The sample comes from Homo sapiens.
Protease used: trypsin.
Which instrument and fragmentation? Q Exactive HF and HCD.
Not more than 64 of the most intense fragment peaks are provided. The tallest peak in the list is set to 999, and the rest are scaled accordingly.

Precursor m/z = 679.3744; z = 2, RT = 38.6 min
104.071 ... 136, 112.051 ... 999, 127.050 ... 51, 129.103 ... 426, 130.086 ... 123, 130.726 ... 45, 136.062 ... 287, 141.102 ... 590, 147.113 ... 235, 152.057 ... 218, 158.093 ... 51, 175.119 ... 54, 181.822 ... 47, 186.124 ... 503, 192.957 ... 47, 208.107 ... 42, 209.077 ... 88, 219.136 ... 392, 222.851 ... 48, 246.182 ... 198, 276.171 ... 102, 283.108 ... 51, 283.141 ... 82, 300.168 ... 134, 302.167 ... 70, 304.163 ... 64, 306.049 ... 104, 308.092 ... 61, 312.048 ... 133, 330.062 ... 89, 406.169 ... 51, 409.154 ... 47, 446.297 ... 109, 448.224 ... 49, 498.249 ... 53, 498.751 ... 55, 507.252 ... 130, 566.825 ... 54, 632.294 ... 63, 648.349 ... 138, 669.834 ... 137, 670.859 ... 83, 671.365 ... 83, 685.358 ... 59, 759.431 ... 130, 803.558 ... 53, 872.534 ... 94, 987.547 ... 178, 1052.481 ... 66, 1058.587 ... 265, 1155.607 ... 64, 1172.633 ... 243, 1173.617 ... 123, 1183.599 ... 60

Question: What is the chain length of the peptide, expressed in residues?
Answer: Its length is 12 residues.

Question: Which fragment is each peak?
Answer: 147.113 (y1 +K), 246.182 (y2 +V), 446.297 (y4 +TV), 759.431 (y7 +NAQ), 872.534 (y8 +L), 987.547 (y9 +D), 1058.587 (y10 +A), 1172.633 (y11 +N), 186.124 (b1 +[+57.0215]-K), 300.168 (b2 +N), 507.252 (b9++), 129.103 (y1-H2O), 130.086 (y1-NH3), 1155.607 (y11-NH3), 283.141 (b2-NH3), 448.224 (b8-NH3++), 498.249 (b9-H2O++), 670.859 (p-NH3++), 498.751 (b9-H2O++ isotope), 671.365 (p-NH3++ isotope)

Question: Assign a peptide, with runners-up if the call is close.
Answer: [+57.0215]-KNADLNAQTVVK (prob. 85%); alternatively something unlisted (prob. 15%)

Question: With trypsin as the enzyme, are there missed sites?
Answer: 1; cleavage was missed after K1.

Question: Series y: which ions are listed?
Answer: y1, y2, y4, y7, y8, y9, y10 and y11.

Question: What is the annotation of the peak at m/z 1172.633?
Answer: m/z: 1172.633 | Ion: y11 | Description: the last 11 residues (NADLNAQTVVK), charge 1+

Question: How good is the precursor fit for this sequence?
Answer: Error in ppm: -1.4 (calculated m/z 679.3753).